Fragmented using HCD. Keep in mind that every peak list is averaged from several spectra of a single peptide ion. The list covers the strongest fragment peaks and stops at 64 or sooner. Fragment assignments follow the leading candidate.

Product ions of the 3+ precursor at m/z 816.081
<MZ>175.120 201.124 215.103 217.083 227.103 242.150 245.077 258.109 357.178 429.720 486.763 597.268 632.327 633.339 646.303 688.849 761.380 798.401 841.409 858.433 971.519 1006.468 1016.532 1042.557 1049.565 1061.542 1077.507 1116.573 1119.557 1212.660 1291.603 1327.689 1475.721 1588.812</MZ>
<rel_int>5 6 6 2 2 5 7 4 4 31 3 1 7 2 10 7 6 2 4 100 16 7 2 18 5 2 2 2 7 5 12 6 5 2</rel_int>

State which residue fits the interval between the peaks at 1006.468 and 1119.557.
Taking the difference yields 113.089, in agreement with leucine or isoleucine (L/I), residue mass 113.084.

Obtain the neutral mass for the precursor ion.
Evaluating 3 × (m/z − 1.00728) gives 2445.221 Da.

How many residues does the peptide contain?
Peptide length = 22 residues.

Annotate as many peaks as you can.
175.120 [y1] | 761.380 [y6] | 858.433 [y7] | 429.720 [y7++] | 971.519 [y8] | 1042.557 [y9] | 1212.660 [y11] | 1327.689 [y12] | 1016.532 [y18++] | 1116.573 [y20++] | 215.103 [b2] | 1006.468 [b9] | 1119.557 [b10] | 1291.603 [b12] | 646.303 [b12++] | 1475.721 [b14] | 1588.812 [b15] | 227.103 [int PE] | 242.150 [int GLA] | 258.109 [int AEG] | 357.178 [int DGLA]

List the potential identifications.
VDAEGMKQFIDGLALPEEEKAR, firm